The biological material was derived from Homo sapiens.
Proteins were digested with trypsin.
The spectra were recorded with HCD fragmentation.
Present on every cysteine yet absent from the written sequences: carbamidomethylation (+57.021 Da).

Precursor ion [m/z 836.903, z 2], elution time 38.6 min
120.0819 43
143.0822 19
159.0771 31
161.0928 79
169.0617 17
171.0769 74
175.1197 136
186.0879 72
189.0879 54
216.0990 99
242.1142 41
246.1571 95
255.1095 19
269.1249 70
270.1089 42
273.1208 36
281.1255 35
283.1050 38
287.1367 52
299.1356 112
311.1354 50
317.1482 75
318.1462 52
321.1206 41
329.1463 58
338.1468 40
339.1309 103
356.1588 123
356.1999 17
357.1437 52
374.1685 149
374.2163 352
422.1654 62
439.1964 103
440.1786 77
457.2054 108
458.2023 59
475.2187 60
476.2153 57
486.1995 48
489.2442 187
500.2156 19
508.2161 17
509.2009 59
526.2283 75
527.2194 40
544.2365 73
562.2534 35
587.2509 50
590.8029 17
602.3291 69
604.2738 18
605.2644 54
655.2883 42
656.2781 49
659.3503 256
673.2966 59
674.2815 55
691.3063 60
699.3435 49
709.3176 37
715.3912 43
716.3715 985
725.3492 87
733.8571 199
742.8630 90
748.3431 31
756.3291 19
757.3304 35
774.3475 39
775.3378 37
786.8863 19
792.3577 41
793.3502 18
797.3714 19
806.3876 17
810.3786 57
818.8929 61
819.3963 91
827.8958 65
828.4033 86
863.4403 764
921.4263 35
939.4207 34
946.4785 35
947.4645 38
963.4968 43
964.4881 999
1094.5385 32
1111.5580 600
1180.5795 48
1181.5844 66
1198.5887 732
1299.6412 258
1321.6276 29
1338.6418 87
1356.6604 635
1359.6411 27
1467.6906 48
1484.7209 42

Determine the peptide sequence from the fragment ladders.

Precursor neutral mass is 1671.791 Da (m/z 836.903, charge state 2+).

y series, read from the C-terminus, beginning at water plus a proton (19.018):
y1 175.1197: +156.1019 = R
y2 246.1571: +71.0374 = A
y3 374.2163: +128.0592 = Q
y4 489.2442: +115.0279 = a mass that would fit D
y5 602.3291: +113.0849 = L/I
y6 659.3503: +57.0212 = G
y7 716.3715: +57.0212 = G
y8 863.4403: +147.0688 = F
y9 964.4881: +101.0478 = T
y10 1111.5580: +147.0699 = F
y11 1198.5887: +87.0307 = S
y12 1299.6412: +101.0525 = T
y13 1356.6604: +57.0192 = G
y14 1484.7209: +128.0605 = Q
Delta mass, final y ion to intact peptide (MH+): 188.08 = tentatively G + M, or S + T, order unknown

With a proton (1.007) as the starting point, the b ladder from the N-terminus reads:
b2 189.0879: +188.0806 = tentatively G + M, or S + T, order unknown
b3 317.1482: +128.0603 = Q
b4 374.1685: +57.0203 = G
b5 475.2187: +101.0502 = T
b6 562.2534: +87.0347 = S
b7 709.3176: +147.0642 = F

That gives {188.0806}QGTSFTFGGL{115.0279}QAR; these steps do not settle the rest. L = Leu or Ile.

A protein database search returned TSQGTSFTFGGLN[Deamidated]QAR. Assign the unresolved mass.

Gap 188.0806 -> TS (188.080)
Gap 115.0279 -> N[Deamidated] (115.027)
Whole peptide: calculated 1671.785 Da, measured 1671.791.

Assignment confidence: 98%
Annotation: y1 at 175.1197; y2 at 246.1571; y3 at 374.2163; y4 at 489.2442; y5 at 602.3291; y6 at 659.3503; y7 at 716.3715; y8 at 863.4403; y9 at 964.4881; y10 at 1111.5580; y11 at 1198.5887; y12 at 1299.6412; y13 at 1356.6604; y14 at 1484.7209; y14++ at 742.8630; b2 at 189.0879; b3 at 317.1482; b4 at 374.1685; b5 at 475.2187; b6 at 562.2534; b7 at 709.3176; y7-NH3 at 699.3435; y9-H2O at 946.4785; y9-NH3 at 947.4645; y10-NH3 at 1094.5385; y11-H2O at 1180.5795; y13-H2O at 1338.6418; y14-NH3 at 1467.6906; y14-H2O++ at 733.8571; b2-H2O at 171.0769; b3-H2O at 299.1356; b4-H2O at 356.1588; b4-NH3 at 357.1437; b5-H2O at 457.2054; b6-H2O at 544.2365; b7-H2O at 691.3063; b8-H2O at 792.3577; b9-H2O at 939.4207; a2 at 161.0928; prec-H2O++ at 827.8958; internal GT at 159.0771; internal QG at 186.0879; internal SQ at 216.0990; internal SQG-H2O at 255.1095; internal QGT-H2O at 269.1249; internal SQG at 273.1208; internal QGT at 287.1367; F immonium at 120.0819; prec-H2O++ 13C at 828.4033; y11-H2O 13C at 1181.5844